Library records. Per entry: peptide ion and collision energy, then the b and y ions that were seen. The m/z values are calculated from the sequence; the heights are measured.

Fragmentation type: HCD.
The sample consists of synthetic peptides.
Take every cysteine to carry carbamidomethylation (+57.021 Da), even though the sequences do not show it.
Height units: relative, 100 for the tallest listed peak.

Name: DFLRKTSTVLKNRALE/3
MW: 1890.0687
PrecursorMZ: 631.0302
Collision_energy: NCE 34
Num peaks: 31
148.06 75 y1
261.14 19 y2
263.10 22 b2
365.71 19 y6++
381.22 6 b6++
422.26 31 y7++
424.73 3 b7++
471.79 6 y8++
475.26 9 b8++
488.28 9 y4
522.31 6 y9++
524.79 9 b9++
532.29 9 b4
581.33 6 b10++
602.33 75 y5
616.35 9 y11++
645.38 9 b11++
660.38 6 b5
730.42 100 y6
758.45 6 y13++
761.43 6 b6
814.99 9 y14++
815.97 6 b14++
843.50 81 y7
848.46 3 b7
872.52 12 b15++
942.57 12 y8
949.51 6 b8
1043.62 3 y9
1048.58 12 b9
1161.66 3 b10

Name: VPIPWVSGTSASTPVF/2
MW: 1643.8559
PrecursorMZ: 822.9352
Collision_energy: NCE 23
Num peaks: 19
166.09 2 y1
197.13 26 b2
265.15 2 y2
310.21 5 b3
362.21 100 y3
463.26 7 y4
550.29 2 y5
593.34 2 b5
692.41 6 b6
708.36 2 y7
779.45 1 b7
937.51 2 b9
953.46 2 y10
1024.55 2 b10
1095.58 7 b11
1182.62 5 b12
1283.66 39 b13
1335.66 1 y13
1479.78 1 b15

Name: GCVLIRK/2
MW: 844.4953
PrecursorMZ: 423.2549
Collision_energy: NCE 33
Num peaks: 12
147.11 7 y1
218.06 69 b2
265.19 2 y4++
303.21 12 y2
314.73 4 y5++
317.13 13 b3
394.74 8 y6++
416.30 33 y3
430.21 2 b4
529.38 100 y4
628.45 98 y5
699.40 2 b6

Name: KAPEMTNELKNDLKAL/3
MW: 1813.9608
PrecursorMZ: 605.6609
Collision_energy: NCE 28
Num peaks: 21
132.10 11 y1
200.14 22 b2
203.14 25 y2
331.23 7 y3
401.25 4 y7++
444.32 11 y4
457.79 5 y8++
557.28 2 b5
559.34 4 y5
673.39 9 y6
686.33 17 b12++
695.37 10 y12++
742.87 42 b13++
759.90 5 y13++
801.48 9 y7
806.92 15 b14++
808.42 100 y14++
843.94 23 y15++
901.41 10 b8
914.57 4 y8
1014.49 10 b9

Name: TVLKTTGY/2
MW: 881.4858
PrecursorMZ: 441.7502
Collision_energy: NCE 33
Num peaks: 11
182.08 45 y1
201.12 50 b2
239.10 24 y2
314.21 2 b3
340.15 8 y3
441.20 19 y4
442.30 3 b4
543.35 2 b5
569.29 40 y5
682.38 100 y6
781.45 4 y7

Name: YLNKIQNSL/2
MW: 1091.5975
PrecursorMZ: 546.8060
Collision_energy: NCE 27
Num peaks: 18
132.10 12 y1
219.13 24 y2
277.15 37 b2
333.18 7 y3
391.20 6 b3
437.74 8 b7++
461.24 7 y4
465.27 2 y8++
481.26 13 b8++
519.29 8 b4
574.32 5 y5
632.38 15 b5
702.41 14 y6
760.44 21 b6
816.46 100 y7
874.48 14 b7
929.54 21 y8
961.51 9 b8

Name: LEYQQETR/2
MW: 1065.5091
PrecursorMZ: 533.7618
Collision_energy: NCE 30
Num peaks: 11
175.12 7 y1
243.13 47 b2
276.17 13 y2
331.17 3 y5++
405.21 11 y3
406.20 4 b3
412.70 16 y6++
533.27 56 y4
661.33 32 y5
824.39 100 y6
953.43 25 y7

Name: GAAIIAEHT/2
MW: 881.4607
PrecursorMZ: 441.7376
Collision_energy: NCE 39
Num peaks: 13
120.07 38 y1
129.07 65 b2
200.10 90 b3
257.12 100 y2
285.65 2 y5++
313.19 16 b4
342.19 2 y6++
386.17 22 y3
457.20 55 y4
570.29 69 y5
683.37 12 y6
754.41 6 y7
825.45 4 y8

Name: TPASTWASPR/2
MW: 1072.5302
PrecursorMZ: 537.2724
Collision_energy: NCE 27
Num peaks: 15
199.11 26 b2
270.14 22 b3
272.17 6 y2
357.18 10 b4
359.20 13 y3
430.24 22 y4
458.22 3 b5
486.75 100 y9++
616.32 31 y5
644.30 2 b6
715.34 2 b7
717.37 30 y6
804.40 53 y7
875.44 55 y8
972.49 7 y9

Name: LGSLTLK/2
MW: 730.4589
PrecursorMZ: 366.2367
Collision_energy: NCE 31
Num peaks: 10
147.11 21 y1
171.11 15 b2
258.14 9 b3
260.20 25 y2
361.24 25 y3
371.23 1 b4
472.28 4 b5
474.33 7 y4
561.36 22 y5
618.38 100 y6

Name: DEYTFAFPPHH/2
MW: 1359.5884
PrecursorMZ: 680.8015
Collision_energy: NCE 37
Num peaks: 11
156.08 100 y1
245.08 32 b2
293.14 11 y2
390.19 18 y3
408.14 7 b3
487.24 71 y4
509.19 5 b4
634.31 6 y5
705.35 4 y6
852.42 6 y7
953.46 2 y8